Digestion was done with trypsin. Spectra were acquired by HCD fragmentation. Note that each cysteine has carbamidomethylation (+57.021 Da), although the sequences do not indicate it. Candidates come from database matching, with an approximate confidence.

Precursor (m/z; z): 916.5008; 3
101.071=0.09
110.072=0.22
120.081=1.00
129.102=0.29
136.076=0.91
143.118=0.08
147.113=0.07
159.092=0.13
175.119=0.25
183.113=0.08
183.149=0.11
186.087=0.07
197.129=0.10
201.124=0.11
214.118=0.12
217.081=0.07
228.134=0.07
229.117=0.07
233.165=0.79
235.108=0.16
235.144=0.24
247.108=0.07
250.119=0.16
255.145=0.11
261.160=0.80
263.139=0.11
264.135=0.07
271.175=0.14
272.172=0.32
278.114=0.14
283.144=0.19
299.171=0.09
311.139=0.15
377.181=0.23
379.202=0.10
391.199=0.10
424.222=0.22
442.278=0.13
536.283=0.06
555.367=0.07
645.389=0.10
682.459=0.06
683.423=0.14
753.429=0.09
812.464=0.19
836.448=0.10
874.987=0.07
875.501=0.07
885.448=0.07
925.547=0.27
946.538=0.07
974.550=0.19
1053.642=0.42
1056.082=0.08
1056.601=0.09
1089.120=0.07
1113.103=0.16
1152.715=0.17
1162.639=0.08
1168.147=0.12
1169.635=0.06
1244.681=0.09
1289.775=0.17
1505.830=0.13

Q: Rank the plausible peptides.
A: IFYVNYLSELSEHVKLEQLGIPR, 99%

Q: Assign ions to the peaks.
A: 120.08 imm(F) | 136.08 imm(Y) | 261.16 b2 | 233.17 a2 | 1053.64 y9 | 272.17 y2 | 925.55 y8 | 175.12 y1 | 235.14 int(YV-CO) | 377.18 int(YVN) | 424.22 b3 | 110.07 imm(H) | 974.55 y17(2+) | 812.46 y7 | 283.14 int(FY-CO) | 1289.78 y11 | 1152.72 y10 | 1113.10 y19(2+) | 250.12 int(NY-CO) | 311.14 int(FY) | 683.42 y6 | 278.11 int(NY) | 442.28 y4 | 214.12 int(VN) | 255.15 y2-NH3 | 263.14 int(YV) | 201.12 int(LS) | 391.20 int(NYL) | 645.39 y11(2+) | 753.43 y13(2+) | 101.07 imm(Q) | 299.17 int(QLG) | 183.11 int(LS-H2O) | 1162.64 y20(2+) | 1056.08 y18(2+) | 555.37 y5 | 217.08 int(SE)

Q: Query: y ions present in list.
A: y1, y2, y4, y5, y6, y7, y8, y9, y10, y11, y13, y17, y18, y19 and y20.

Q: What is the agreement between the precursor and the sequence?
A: The mass error is +4.1 ppm, as the calculated m/z is 916.4971.

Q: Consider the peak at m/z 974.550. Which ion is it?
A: Ion: y17(2+). m/z: 974.550. Corresponds to the last 17 residues (LSELSEHVKLEQLGIPR), charge 2+.

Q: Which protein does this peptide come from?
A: Rho GTPase-activating protein 1 (ARHGAP1, Q07960), residues 186 to 208.